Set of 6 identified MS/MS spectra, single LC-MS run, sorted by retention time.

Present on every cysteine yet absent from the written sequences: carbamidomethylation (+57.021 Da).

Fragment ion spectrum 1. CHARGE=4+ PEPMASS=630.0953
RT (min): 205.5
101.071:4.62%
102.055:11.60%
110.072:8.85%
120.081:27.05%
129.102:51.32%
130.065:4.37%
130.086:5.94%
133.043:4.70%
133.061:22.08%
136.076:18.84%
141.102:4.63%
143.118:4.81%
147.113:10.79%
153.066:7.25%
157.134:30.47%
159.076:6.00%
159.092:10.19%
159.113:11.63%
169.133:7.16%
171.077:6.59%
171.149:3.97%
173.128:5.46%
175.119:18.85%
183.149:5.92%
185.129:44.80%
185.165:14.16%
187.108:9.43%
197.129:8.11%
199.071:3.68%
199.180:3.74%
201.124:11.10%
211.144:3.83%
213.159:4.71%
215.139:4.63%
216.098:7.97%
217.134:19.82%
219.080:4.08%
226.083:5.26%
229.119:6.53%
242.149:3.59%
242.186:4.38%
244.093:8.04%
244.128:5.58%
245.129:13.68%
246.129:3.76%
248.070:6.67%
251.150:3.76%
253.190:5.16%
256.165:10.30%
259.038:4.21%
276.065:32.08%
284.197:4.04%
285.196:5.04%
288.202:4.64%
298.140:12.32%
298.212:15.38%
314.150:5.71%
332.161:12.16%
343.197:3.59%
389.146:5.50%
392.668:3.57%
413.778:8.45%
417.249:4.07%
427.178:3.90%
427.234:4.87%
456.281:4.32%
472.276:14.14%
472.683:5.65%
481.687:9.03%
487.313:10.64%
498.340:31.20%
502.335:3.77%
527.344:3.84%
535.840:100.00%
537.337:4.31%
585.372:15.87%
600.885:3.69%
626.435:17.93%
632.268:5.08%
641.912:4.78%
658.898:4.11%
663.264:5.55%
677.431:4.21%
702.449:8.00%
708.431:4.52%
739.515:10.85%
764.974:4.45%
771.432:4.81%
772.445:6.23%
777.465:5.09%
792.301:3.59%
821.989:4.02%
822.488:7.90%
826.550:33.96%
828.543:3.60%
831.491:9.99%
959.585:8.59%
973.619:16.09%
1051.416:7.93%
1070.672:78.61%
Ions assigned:
175.12  y1 +R
288.20  y2 +L
498.34  y4 +PL
626.44  y5 +K
739.52  y6 +I
826.55  y7 +S
413.78  y7++
973.62  y8 +F
487.31  y8++
1070.67  y9 +P
535.84  y9++
585.37  y10++ +V
641.91  y11++ +L
677.43  y12++ +A
276.07  b2 +DC
389.15  b3 +I
632.27  b5 +KD
792.30  b6 +C
1051.42  b9 +TSA
481.69  b8-H2O++
248.07  a2
157.13  internal AL-CO
159.08  internal SA
169.13  internal VP-CO
173.13  internal SI-CO
183.15  internal PL-CO
185.13  internal AL
185.17  internal LV-CO
197.13  internal VP
201.12  internal SI
211.14  internal PL
213.16  internal LV
217.13  internal PF-CO
242.19  internal IK
244.13  internal KD
245.13  internal PF
256.17  internal ALA
284.20  internal ALV
298.21  internal LAL
314.15  internal PFS-H2O
332.16  internal PFS
343.20  internal SALA
120.08  F immonium
133.04  C(cam) immonium
Possible identities:
1) DCIKDCTSALALVPFSIKPLLR, 0.99
Modified residues: only the fixed ones
Likely also present: NEDLVDKIKESLTLLR (3+), giving b2 244.09, y4 502.34, y6 702.45, y7 831.49, y8 959.59

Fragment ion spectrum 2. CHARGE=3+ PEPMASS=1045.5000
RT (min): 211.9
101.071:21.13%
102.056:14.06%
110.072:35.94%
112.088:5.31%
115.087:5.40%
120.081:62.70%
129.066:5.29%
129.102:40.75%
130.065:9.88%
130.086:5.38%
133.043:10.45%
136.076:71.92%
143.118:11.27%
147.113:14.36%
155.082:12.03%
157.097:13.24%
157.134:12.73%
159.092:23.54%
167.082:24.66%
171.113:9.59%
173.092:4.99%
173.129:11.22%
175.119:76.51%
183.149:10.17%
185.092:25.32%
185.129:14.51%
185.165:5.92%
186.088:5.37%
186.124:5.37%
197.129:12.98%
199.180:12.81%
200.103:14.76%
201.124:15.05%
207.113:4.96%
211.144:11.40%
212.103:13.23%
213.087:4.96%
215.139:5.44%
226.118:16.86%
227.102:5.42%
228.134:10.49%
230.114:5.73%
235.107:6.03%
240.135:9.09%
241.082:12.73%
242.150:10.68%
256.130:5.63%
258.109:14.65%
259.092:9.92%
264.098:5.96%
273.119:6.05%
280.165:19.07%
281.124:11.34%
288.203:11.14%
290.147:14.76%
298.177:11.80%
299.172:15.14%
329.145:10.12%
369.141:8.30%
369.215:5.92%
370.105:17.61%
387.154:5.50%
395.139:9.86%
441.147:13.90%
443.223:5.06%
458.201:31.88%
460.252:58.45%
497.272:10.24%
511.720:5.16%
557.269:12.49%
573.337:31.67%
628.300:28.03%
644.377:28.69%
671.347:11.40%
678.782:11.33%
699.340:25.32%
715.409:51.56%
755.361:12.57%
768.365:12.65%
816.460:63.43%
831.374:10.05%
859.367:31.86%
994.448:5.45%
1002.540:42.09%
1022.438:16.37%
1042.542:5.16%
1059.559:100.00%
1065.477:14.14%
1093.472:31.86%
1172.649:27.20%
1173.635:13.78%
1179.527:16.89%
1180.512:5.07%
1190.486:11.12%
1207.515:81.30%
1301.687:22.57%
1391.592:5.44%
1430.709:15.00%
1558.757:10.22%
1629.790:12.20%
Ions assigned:
175.12  y1 +R
290.15  y2 +D
460.25  y4 +GL
573.34  y5 +L
644.38  y6 +A
715.41  y7 +A
816.46  y8 +T
1002.54  y9 +W
1059.56  y10 +G
1172.65  y11 +L
1301.69  y12 +E
1430.71  y13 +E
458.20  b4
557.27  b5 +V
628.30  b6 +A
699.34  b7 +A
859.37  b8 +C
1022.44  b9 +Y
511.72  b9++
1093.47  b10 +A
1207.52  b11 +N
1391.59  b13 +PS
273.12  y2-NH3
443.22  y4-NH3
1042.54  y10-NH3
1190.49  b11-NH3
671.35  a7
831.37  a8
994.45  a9
1065.48  a10
1179.53  a11
143.12  internal VA-CO
155.08  internal TA-H2O
157.10  internal PS-CO
157.13  internal LA-CO
167.08  internal PS-H2O
171.11  internal VA
173.09  internal TA
173.13  internal SL-CO
185.09  internal PS
185.13  internal LA
186.09  internal AN
201.12  internal SL
207.11  internal YA-CO
212.10  internal NP
235.11  internal YA
241.08  internal Q[Deamidated]E-H2O
242.15  internal VAA
259.09  internal Q[Deamidated]E
280.17  internal PSL-H2O
298.18  internal PSL
369.22  internal PSLA
395.14  internal ACY
102.06  E immonium
112.09  R-NH3 immonium
133.04  C(cam) immonium
136.08  Y immonium
159.09  W immonium
Possible identities:
1) REGDVAACYANPSLAQ[Deamidated]EELGWTAALGLDR, 0.90
2) REGDVAACYANPSLAQEELGWTAALGLDR selected as M+1, 0.10
Modified residues: deamidation on Q16

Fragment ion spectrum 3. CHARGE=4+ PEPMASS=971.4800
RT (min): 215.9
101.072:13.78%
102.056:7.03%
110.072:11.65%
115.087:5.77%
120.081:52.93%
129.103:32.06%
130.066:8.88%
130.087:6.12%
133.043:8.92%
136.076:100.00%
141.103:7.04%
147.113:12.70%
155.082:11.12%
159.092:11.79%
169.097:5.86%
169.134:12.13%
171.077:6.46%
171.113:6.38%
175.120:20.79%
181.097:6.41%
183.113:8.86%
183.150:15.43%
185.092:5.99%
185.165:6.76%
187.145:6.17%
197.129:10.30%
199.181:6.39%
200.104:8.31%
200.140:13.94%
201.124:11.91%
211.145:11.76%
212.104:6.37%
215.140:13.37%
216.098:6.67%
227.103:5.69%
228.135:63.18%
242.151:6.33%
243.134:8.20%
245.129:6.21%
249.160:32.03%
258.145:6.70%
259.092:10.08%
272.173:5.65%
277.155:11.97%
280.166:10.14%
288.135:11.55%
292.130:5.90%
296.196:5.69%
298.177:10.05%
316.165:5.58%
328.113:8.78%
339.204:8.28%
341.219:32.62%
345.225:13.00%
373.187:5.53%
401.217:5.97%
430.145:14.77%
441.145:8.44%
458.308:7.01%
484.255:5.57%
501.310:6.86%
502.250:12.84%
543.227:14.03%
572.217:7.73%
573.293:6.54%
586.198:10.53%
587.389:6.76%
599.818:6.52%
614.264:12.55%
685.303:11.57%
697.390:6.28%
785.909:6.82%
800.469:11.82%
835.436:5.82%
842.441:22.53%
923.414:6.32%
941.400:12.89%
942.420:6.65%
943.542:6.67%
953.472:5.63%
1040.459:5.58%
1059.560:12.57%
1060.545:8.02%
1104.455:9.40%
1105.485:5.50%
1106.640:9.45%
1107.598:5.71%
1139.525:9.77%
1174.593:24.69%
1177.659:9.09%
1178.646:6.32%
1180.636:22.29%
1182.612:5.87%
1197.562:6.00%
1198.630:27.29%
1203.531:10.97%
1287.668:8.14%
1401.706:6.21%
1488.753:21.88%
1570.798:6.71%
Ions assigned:
147.11  y1 +K
502.25  y4 +PEE
573.29  y5 +A
1198.63  y11
599.82  y11++
1570.80  y15
785.91  y15++
835.44  y16++ +V
941.40  b8
1104.46  b9 +Y
1203.53  b10 +V
129.10  y1-H2O
130.09  y1-NH3
258.15  y2-H2O
130.07  y2-NH3++
1040.46  b9-CH4SO
102.06  a1
280.17  internal TPV-H2O
298.18  internal TPV
316.17  internal PFA
339.20  internal APGI
373.19  internal GPFA
401.22  internal TWL
484.26  internal PVTW
101.07  Q immonium
110.07  H immonium
120.08  F immonium
136.08  Y immonium
159.09  W immonium
Possible identities:
1) EALDHM[Oxidation]VEYVAQNTPVTWLVGPFAPGITEKAPEEK, 0.90
Modified residues: oxidation on M6

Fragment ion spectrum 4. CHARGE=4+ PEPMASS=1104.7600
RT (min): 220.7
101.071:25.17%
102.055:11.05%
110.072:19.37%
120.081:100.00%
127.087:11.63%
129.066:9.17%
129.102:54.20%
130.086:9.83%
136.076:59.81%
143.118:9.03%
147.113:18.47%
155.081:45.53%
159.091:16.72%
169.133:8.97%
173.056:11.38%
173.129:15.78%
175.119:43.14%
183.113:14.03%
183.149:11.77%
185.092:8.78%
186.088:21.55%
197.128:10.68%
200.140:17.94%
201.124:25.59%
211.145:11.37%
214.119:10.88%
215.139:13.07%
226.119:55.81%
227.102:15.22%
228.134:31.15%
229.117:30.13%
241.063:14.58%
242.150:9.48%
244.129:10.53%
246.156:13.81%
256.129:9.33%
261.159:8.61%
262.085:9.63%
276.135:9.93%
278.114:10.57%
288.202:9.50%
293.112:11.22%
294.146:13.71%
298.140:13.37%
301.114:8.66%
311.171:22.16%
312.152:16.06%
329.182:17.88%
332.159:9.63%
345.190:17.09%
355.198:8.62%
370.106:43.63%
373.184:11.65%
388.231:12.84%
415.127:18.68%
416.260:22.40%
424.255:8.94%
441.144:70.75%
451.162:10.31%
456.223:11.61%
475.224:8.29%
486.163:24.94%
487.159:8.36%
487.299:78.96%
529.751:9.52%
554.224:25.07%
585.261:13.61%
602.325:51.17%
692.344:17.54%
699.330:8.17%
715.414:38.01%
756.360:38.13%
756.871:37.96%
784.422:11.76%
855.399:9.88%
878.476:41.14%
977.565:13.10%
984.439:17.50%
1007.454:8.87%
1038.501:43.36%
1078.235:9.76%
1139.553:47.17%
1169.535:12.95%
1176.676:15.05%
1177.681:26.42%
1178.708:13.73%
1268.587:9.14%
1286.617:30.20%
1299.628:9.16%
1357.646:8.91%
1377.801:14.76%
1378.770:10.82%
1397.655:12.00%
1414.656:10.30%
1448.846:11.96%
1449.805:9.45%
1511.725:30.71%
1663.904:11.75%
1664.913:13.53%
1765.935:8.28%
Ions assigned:
175.12  y1 +R
246.16  y2 +A
416.26  y4 +GL
487.30  y5 +A
602.33  y6 +D
715.41  y7 +L
878.48  y8 +Y
1038.50  y9 +C
1139.55  y10 +T
1286.62  y11 +F
1357.65  y12 +A
1414.66  y13 +G
1511.73  y14 +P
756.36  y14++
451.16  b4
692.34  b6 +KI
855.40  b7 +Y
984.44  b8 +E
1169.54  b10 +GQ
585.26  b10++
1268.59  b11 +V
1397.66  b12 +E
699.33  b12++
226.12  internal PGA
242.15  internal AGL
276.14  internal GAF
301.11  internal DGQ
373.18  internal PGAF
101.07  Q immonium
102.06  E immonium
120.08  F immonium
136.08  Y immonium
Possible identities:
1) FGMDKIYEGQVEVTGDEYNVESIDGQPGAFTCYLDAGLAR selected as M+1, 0.85
Modified residues: only the fixed ones

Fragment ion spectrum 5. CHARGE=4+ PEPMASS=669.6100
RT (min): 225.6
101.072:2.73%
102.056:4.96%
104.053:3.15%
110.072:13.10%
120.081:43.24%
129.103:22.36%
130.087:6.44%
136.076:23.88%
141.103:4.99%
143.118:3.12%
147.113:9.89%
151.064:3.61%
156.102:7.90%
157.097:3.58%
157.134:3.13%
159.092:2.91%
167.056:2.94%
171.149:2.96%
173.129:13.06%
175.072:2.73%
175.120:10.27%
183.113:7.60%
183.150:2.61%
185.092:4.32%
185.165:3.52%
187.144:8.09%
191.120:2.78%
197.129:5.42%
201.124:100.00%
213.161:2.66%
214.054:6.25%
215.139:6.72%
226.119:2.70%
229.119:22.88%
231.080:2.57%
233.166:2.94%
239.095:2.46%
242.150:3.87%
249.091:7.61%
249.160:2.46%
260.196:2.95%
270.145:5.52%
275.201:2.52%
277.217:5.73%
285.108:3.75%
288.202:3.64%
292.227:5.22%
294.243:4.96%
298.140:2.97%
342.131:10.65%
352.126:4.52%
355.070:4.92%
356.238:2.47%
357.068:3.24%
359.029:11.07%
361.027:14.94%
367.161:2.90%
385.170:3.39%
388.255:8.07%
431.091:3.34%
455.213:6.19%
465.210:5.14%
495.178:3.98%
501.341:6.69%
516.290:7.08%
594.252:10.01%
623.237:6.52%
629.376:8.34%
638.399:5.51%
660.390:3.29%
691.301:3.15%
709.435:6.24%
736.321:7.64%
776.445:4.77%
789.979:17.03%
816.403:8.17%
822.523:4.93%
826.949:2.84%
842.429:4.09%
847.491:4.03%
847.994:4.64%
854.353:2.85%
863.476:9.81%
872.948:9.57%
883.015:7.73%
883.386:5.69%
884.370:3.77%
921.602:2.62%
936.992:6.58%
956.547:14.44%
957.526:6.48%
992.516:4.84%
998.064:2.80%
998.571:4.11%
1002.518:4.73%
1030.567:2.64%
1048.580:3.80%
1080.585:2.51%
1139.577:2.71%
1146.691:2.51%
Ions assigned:
147.11  y1 +K
260.20  y2 +L
388.26  y4 +GA
501.34  y5 +L
638.40  y6 +H
709.44  y7 +A
822.52  y8 +L
1146.69  y11 +PQV
789.98  y14++ +YRL
847.49  y15++ +D
883.02  y16++ +A
956.55  y17++ +F
1080.59  y19++ +TM[Oxidation]
229.12  b2 +DI
129.10  y1-H2O
130.09  y1-NH3
298.14  b3-H2O
385.17  b4-H2O
201.12  a2
175.07  internal SS
185.17  internal VL-CO
187.14  internal IT-CO
197.13  internal IT-H2O
213.16  internal VL
215.14  internal IT
226.12  internal PQ
231.08  internal TM[Oxidation]-H2O
242.15  internal LGA
249.09  internal TM[Oxidation]
101.07  Q immonium
104.05  M immonium
110.07  H immonium
120.08  F immonium
136.08  Y immonium
847.99  y15++ isotope
Possible identities:
1) DISSITM[Oxidation]FADYRLPQVLAHLGALK, 0.99
Modified residues: oxidation on M7

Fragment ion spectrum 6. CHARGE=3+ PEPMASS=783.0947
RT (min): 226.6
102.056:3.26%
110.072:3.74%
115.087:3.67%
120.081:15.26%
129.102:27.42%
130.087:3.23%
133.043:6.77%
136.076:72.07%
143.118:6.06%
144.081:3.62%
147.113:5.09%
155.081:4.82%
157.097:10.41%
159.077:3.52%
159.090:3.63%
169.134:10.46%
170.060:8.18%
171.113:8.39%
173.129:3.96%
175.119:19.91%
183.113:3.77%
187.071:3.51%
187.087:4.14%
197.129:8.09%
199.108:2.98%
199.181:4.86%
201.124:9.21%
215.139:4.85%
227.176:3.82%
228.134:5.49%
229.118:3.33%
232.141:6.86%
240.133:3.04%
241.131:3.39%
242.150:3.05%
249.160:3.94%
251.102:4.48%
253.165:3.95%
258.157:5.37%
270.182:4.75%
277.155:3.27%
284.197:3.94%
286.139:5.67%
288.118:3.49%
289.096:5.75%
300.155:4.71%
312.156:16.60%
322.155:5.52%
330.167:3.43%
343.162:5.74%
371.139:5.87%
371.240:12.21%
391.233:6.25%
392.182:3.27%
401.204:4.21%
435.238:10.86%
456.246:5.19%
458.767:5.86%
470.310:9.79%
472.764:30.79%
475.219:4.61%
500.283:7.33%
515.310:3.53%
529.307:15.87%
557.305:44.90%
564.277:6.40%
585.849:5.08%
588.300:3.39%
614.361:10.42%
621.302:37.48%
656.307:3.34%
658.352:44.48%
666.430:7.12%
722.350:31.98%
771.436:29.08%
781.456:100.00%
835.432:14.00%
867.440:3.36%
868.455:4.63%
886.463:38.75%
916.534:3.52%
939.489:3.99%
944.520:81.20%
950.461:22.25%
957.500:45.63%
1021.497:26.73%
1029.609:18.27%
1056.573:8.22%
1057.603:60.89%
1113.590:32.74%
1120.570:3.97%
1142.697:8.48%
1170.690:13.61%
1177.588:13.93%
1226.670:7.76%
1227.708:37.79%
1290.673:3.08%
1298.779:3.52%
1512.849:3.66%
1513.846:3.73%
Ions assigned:
175.12  y1 +R
322.16  y2 +M[Oxidation]
435.24  y3 +L
564.28  y4 +E
621.30  y5 +G
722.35  y6 +T
835.43  y7 +L
950.46  y8 +D
1021.50  y9 +A
1120.57  y10 +V
1177.59  y11 +G
1290.67  y12 +L
939.49  y17++
470.31  b4
666.43  b6 +PV
781.46  b7 +D
391.23  b7++
944.52  b8 +Y
472.76  b8++
1057.60  b9 +L
529.31  b9++
1170.69  b10 +L
585.85  b10++
1227.71  b11 +G
614.36  b11++
1512.85  b14 +VAD
258.16  y2-CH4SO
371.24  y3-CH4SO
500.28  y4-CH4SO
557.31  y5-CH4SO
658.35  y6-CH4SO
771.44  y7-CH4SO
886.46  y8-CH4SO
957.50  y9-CH4SO
1056.57  y10-CH4SO
1113.59  y11-CH4SO
1226.67  y12-CH4SO
253.17  b2-NH3
1029.61  a9
1142.70  a10
129.10  internal GV-CO
143.12  internal LG-CO
157.10  internal GV
159.08  internal TG
169.13  internal PV-CO
171.11  internal LG
173.13  internal VT-CO
183.11  internal VT-H2O
187.07  internal AD
197.13  internal PV
199.11  internal TP
199.18  internal LL-CO
201.12  internal VT
215.14  internal LT
227.18  internal LL
228.13  internal GVA
229.12  internal DL
249.16  internal YL-CO
270.18  internal LGV
277.16  internal YL
284.20  internal LLG
286.14  internal VAD
288.12  internal TGE
300.16  internal ADL
312.16  internal PVD
330.17  internal DLT
343.16  internal GVAD
392.18  internal DYL
401.20  internal ADLT
475.22  internal PVDY
588.30  internal PVDYL
102.06  E immonium
136.08  Y immonium
1513.85  b14 isotope
Possible identities:
1) LRVTPVDYLLGVADLTGELM[Oxidation]R, 0.99
Modified residues: oxidation on M20

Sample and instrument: Material from Homo sapiens was analysed. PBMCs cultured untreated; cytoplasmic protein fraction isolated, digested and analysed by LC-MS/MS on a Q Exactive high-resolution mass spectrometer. Conditions of this sample: material: peripheral blood mononuclear cells; treatment: untreated control; extract: cytoplasmic proteins; method: LC-MS/MS, Q Exactive. enzyme=trypsin. Fragmentation was done with HCD.